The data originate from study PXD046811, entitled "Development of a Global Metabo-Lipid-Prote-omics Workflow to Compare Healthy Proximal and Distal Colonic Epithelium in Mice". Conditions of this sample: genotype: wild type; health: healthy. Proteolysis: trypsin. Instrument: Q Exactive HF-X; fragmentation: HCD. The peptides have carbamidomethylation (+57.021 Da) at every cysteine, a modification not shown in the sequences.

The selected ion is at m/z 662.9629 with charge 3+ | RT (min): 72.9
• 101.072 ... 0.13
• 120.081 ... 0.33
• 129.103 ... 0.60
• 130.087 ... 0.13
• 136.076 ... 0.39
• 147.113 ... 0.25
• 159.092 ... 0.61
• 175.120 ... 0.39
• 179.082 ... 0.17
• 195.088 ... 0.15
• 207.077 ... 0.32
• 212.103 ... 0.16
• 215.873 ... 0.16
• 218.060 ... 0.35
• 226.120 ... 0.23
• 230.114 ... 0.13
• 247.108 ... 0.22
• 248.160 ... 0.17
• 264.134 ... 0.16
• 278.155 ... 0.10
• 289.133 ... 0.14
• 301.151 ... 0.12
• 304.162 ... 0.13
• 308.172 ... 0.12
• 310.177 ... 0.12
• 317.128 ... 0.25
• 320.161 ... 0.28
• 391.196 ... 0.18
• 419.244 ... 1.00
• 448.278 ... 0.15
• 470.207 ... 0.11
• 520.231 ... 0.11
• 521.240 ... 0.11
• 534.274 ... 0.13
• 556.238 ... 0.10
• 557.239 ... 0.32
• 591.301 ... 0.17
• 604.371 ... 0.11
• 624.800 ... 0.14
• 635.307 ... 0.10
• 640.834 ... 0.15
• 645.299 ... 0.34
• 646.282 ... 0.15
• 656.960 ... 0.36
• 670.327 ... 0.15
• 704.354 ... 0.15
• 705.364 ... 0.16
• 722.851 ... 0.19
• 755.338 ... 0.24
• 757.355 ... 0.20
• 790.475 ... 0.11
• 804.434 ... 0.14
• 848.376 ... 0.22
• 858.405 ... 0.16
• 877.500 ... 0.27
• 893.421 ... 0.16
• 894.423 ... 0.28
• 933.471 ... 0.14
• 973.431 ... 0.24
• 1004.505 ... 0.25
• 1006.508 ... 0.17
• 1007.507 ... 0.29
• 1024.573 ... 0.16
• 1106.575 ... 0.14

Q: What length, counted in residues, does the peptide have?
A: Residue count: 15.

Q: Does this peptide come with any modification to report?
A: No, none.

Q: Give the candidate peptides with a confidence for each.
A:
  QYWCTFKDTSISCYK	almost certain

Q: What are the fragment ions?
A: 101.072 = a1, 120.081 = immonium F, 129.103 = y1-H2O, 130.087 = y1-NH3, 136.076 = immonium Y, 147.113 = y1, 159.092 = immonium W, 264.134 = a2, 310.177 = y2, 391.196 = FKD internal, 470.207 = y3, 556.238 = b8-H2O²⁺, 557.239 = y4, 624.800 = y10²⁺, 656.960 = precursor-H2O³⁺, 670.327 = y5, 755.338 = y12²⁺, 757.355 = y6, 848.376 = y13²⁺, 858.405 = y7, 973.431 = y8

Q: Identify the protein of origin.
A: Fermitin family homolog 2 (Fermt2, Q8CIB5), residues 394 to 408.